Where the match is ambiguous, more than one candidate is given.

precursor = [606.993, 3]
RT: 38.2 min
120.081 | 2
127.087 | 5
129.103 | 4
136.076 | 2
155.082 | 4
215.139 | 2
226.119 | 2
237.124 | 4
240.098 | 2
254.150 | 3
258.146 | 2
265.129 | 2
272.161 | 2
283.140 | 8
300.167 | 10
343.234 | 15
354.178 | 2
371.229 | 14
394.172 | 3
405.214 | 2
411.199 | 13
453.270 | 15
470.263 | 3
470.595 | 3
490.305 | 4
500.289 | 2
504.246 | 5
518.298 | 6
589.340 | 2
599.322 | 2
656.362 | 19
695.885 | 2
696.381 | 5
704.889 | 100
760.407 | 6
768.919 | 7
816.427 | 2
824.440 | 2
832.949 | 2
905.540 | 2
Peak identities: 905.54 y8 | 453.27 y8^2+ | 656.36 y12^2+ | 704.89 y13^2+ | 768.92 y14^2+ | 832.95 y15^2+ | 155.08 b2 | 283.14 b3 | 411.20 b4 | 599.32 y11-NH3^2+ | 695.89 y13-H2O^2+ | 696.38 y13-NH3^2+ | 760.41 y14-NH3^2+ | 824.44 y15-NH3^2+ | 265.13 b3-H2O | 394.17 b4-NH3 | 127.09 a2 | 226.12 int. PQ | 258.15 int. SLG | 354.18 int. PQQ | 405.21 int. SLGF | 504.25 int. PPPPD | 120.08 imm F
Candidates:
  GPQQPPPPDLRSLGFGR 0.90
Bond coverage: 5 of 16
Neutral mass: 1817.957 Da
Residues the ladder does not order: G1-P2, P6-D9, L10-R17

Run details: Sample details: run type: standard. Spectra were acquired by HCD fragmentation. Origin: chemical peptide synthesis.